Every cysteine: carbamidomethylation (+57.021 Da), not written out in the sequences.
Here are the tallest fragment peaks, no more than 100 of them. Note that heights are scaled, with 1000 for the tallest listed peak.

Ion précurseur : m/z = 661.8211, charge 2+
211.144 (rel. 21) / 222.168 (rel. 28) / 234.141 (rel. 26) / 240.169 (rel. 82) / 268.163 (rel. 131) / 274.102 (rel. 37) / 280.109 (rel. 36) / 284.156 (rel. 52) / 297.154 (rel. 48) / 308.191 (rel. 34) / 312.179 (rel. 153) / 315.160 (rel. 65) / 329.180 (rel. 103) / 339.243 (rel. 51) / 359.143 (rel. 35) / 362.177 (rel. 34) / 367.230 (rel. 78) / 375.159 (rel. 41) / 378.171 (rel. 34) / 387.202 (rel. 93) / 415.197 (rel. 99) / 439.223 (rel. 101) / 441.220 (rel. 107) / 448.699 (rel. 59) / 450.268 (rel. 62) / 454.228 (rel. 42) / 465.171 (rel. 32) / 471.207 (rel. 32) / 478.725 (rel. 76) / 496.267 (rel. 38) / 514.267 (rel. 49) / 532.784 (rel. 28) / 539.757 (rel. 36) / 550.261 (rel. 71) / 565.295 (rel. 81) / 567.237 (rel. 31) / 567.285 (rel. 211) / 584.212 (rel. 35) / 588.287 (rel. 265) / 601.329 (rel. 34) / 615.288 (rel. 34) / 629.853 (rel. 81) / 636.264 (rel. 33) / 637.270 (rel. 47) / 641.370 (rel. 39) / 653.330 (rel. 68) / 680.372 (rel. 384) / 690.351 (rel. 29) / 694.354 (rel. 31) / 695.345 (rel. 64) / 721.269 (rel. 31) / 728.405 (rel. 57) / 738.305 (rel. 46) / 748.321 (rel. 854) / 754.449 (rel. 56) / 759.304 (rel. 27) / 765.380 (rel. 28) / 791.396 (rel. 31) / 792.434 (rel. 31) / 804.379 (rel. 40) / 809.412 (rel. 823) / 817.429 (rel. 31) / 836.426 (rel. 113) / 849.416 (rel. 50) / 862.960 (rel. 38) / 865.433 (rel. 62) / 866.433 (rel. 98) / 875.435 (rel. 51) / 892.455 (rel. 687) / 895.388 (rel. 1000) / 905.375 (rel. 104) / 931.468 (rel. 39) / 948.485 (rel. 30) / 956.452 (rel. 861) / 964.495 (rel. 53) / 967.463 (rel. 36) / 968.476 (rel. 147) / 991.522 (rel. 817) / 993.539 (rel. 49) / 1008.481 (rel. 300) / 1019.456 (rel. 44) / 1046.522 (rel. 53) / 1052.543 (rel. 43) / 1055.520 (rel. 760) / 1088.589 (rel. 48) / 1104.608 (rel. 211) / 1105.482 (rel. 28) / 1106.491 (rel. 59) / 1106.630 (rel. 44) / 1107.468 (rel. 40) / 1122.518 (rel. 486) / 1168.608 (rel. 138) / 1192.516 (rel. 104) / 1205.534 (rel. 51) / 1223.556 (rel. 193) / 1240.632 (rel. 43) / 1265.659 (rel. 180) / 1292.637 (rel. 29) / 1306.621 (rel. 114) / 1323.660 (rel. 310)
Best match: VTNLFCFEHR
Assignment confidence: secure
Modified residues: only the fixed ones; Error: +3.0 ppm; Explained intensity: 28%; Cleavages seen: 8 of 9; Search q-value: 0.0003; Protein's organism: Mus musculus; Observed mass: 1321.628 Da; Order not shown by the fragments: H9-R10
Peaks accounted for:
297.154: b3-H2O
312.179: y2
315.160: b3
329.180: TNL internal
441.220: y3
588.287: y4
748.321: y5
895.388: y6
1008.481: y7
1105.482: y8-NH3
1122.518: y8
1205.534: y9-H2O
1223.556: y9

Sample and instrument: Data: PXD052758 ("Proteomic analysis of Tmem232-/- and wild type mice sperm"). The sample was obtained from Mus musculus. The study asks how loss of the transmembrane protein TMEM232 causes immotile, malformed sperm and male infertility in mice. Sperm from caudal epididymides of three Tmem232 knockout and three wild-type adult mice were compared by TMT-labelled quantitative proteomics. Conditions of this sample: material: sperm from caudal epididymis; time: 8 weeks old; multiplexed genotypes: Tmem232 knockout and wild type. The proteins were cleaved with trypsin. Measured on timsTOF Pro. The peak lists were processed by MaxQuant, which moves fragments of known charge to their 1+ m/z.